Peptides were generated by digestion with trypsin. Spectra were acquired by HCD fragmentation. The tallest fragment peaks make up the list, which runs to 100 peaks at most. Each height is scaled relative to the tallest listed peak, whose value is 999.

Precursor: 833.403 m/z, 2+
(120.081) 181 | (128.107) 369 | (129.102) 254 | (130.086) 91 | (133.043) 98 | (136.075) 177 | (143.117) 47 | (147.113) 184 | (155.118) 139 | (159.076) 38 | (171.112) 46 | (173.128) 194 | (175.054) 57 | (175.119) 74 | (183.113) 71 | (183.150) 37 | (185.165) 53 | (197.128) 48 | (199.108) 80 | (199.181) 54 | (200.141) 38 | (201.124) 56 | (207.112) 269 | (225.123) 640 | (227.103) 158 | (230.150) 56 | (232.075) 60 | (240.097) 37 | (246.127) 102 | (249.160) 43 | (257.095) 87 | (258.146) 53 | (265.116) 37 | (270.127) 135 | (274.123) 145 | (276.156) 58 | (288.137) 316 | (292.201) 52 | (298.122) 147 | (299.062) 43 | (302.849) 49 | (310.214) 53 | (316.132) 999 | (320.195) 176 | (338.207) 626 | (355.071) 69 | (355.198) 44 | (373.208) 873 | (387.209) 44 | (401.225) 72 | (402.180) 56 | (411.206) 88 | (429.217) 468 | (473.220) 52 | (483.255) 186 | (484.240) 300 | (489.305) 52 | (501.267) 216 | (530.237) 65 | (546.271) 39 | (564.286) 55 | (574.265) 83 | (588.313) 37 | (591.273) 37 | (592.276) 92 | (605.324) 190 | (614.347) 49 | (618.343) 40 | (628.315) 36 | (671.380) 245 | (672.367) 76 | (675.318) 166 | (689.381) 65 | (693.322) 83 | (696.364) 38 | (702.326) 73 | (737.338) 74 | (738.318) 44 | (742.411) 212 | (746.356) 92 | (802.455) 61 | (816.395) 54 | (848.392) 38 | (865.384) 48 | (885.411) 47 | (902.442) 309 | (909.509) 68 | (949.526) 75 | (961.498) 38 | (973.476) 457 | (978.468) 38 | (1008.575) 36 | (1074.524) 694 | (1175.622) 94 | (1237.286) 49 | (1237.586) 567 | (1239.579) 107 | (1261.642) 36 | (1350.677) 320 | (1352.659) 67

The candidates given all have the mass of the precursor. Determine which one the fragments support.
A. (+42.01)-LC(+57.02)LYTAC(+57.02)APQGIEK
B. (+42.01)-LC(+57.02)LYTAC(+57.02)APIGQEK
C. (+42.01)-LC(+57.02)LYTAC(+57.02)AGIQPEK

Option C: (+42.01)-LC(+57.02)LYTAC(+57.02)AGIQPEK.

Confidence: 85%
Fragment ions: {"128.107": "a1", "129.102": "y1-H2O", "130.086": "y1-NH3", "133.043": "immonium C(cam)", "136.075": "immonium Y", "143.117": "internal GI-CO", "147.113": "y1", "171.112": "internal GI", "199.108": "internal PE-CO", "227.103": "internal PE", "232.075": "internal AC(+57.02)", "246.127": "internal C(+57.02)L-CO", "258.146": "y2-H2O", "265.116": "internal YT", "274.123": "internal C(+57.02)L", "276.156": "y2", "288.137": "a2", "298.122": "b2-H2O", "316.132": "b2", "355.198": "y3-H2O", "373.208": "y3", "401.225": "a3", "402.180": "internal C(+57.02)AGI", "411.206": "b3-H2O", "429.217": "b3", "483.255": "y4-H2O", "484.240": "y4-NH3", "501.267": "y4", "564.286": "a4", "574.265": "b4-H2O", "592.276": "b4", "614.347": "y5", "671.380": "y6", "675.318": "b5-H2O", "693.322": "b5", "742.411": "y7", "746.356": "b6-H2O", "885.411": "y8-NH3", "902.442": "y8", "973.476": "y9", "1074.524": "y10", "1237.586": "y11", "1350.677": "y12"}